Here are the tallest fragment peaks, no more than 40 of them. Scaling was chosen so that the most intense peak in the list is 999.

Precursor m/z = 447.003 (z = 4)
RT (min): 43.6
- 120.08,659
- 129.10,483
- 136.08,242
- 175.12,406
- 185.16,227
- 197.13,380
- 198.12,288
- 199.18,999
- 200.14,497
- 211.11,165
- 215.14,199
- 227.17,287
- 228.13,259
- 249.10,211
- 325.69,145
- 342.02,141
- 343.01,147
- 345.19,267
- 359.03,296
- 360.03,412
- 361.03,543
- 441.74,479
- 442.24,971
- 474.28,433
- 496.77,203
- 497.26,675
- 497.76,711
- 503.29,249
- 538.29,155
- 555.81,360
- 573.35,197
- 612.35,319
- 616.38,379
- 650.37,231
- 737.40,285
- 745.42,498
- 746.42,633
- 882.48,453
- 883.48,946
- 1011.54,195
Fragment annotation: 129.10 y1-18 | 474.28 y5 | 215.14 a2 | 573.35 y6
Proposed peptide: ELNITAAKEIEVGGGRK
Estimated confidence: low, 60%
Precursor neutral mass: 1783.983 Da
Another precursor seems to contribute: LLVQHEINTLR (3+), giving 175.12 y1 | 227.17 b2 | 503.29 y4 | 616.38 y5 | 745.42 y6 | 882.48 y7

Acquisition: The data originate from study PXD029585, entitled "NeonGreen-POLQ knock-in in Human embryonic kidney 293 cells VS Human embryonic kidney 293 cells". Sample source (organism): Homo sapiens. Sample details: strain: HEK-293T; material: nuclear extract; extract: mNeonGreen-Trap immunoprecipitation. The digesting enzyme was trypsin. Fragment spectra were generated by HCD and measured on Orbitrap Exploris 480.